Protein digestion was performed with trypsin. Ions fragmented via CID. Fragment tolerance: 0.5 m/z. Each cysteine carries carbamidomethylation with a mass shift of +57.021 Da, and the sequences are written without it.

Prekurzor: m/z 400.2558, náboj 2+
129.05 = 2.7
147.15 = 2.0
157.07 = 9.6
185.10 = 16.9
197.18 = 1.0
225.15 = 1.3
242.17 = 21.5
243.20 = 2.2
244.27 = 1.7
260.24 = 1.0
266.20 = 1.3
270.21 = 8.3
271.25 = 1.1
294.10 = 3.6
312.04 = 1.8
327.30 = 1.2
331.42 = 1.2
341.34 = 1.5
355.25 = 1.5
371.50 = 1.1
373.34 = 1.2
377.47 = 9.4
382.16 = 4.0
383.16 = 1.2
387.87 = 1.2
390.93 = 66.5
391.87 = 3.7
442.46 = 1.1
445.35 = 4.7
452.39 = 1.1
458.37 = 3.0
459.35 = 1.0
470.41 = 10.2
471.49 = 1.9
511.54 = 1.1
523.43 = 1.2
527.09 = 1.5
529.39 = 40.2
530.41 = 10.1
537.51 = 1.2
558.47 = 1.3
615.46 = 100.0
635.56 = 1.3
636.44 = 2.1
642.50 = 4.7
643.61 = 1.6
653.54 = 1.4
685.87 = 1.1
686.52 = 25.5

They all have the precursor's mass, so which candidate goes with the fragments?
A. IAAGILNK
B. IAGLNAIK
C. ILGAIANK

Candidate B.

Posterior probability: 99%
Interpreted peaks: y6 (615.46) | precursor-H2O(2+) (390.93) | y7 (686.52) | b3 (242.17) | b2 (185.10) | a2 (157.07) | y4 (445.35) | y1-H2O (129.05) | b7-NH3 (636.44)